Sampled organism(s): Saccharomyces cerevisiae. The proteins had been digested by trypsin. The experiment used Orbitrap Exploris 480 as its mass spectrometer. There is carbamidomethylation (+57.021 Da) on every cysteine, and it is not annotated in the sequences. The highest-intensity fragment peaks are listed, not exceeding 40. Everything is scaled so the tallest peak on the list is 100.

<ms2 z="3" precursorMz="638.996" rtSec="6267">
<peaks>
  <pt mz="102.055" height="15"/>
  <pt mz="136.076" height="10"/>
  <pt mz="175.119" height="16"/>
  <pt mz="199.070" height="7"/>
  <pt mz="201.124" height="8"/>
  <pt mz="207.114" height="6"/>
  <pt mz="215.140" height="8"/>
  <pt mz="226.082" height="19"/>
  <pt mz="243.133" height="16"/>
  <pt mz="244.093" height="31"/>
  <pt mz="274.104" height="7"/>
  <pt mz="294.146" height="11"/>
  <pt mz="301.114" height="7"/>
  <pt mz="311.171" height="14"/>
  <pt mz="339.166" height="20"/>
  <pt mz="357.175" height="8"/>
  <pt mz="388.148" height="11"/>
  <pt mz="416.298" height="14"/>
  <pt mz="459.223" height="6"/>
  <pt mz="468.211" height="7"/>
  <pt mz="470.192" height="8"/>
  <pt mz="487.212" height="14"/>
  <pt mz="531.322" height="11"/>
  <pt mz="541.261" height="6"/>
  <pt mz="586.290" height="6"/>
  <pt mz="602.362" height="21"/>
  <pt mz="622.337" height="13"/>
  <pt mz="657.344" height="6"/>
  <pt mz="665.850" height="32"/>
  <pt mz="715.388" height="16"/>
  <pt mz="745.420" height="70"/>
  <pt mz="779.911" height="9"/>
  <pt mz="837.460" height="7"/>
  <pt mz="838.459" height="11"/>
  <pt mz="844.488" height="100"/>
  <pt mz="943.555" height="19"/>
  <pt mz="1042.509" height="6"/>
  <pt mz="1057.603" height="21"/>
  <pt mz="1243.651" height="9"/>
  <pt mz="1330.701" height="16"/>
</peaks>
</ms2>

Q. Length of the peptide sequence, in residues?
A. 17 amino acid residues.

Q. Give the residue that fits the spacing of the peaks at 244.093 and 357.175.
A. A difference of 113.082 is observed; it matches leucine or isoleucine (L/I), residue mass 113.084.

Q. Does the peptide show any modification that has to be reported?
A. Yes: methylation on E12.

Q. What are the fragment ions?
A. 175.119 y1 | 416.298 y3 | 531.322 y4 | 602.362 y5 | 745.420 y6 | 844.488 y7 | 943.555 y8 | 1057.603 y9 | 1243.651 y11 | 622.337 y11²⁺ | 1330.701 y12 | 665.850 y12²⁺ | 715.388 y13²⁺ | 779.911 y14²⁺ | 244.093 b2 | 357.175 b3 | 657.344 y12-NH3²⁺ | 226.082 b2-H2O | 339.166 b3-H2O | 468.211 b4-H2O | 102.055 a1 | 215.140 int(LE-CO) | 243.133 int(LE) | 274.104 int(SGE) | 301.114 int(GEN) | 388.148 int(SGEN)

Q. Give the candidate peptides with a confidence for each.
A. {"ENLEVSGENVVE[Methyl]ADLKR": "fairly high, 90%"}